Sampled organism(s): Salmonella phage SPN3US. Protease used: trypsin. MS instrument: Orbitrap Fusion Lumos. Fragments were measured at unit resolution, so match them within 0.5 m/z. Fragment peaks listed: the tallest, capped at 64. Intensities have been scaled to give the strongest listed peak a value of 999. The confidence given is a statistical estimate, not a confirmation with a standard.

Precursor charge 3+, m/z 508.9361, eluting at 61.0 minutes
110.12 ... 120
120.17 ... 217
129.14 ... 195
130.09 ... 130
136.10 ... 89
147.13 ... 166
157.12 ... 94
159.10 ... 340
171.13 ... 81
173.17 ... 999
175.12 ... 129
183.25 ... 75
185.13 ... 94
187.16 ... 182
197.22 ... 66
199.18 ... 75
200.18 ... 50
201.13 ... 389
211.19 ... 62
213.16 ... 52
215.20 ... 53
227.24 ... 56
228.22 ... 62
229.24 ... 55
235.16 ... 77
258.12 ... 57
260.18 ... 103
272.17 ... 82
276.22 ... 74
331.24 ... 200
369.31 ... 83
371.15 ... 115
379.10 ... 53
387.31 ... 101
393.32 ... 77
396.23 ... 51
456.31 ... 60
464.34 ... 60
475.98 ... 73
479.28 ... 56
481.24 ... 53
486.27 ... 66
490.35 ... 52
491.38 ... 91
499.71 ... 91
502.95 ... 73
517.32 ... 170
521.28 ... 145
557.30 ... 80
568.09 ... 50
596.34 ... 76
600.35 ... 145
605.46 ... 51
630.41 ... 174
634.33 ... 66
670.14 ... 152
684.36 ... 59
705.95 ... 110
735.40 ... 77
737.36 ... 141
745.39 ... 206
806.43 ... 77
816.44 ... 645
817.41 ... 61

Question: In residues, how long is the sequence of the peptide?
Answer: The peptide is 15 residues long.

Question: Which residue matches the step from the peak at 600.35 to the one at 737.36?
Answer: Delta = 137.01; match: histidine (H) (residue mass 137.06).

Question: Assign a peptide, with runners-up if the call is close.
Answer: SVFGALNVHGPDGVR
Confidence: very strong, 99%

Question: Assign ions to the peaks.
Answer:
m/z 110.12: immonium H
m/z 120.17: immonium F
m/z 157.12: y1-18
m/z 159.10: a2
m/z 175.12: y1
m/z 187.16: b2
m/z 272.17: y5(2+)
m/z 331.24: y3
m/z 369.31: y7(2+)
m/z 475.98: y9(2+)
m/z 557.30: b6-18
m/z 596.34: y12(2+)
m/z 600.35: y6
m/z 670.14: y13(2+)
m/z 737.36: y7

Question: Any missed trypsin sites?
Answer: The peptide contains none.

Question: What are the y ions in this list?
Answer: y1, y3, y5, y6, y7, y9, y12 and y13.

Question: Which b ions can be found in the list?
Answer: b2.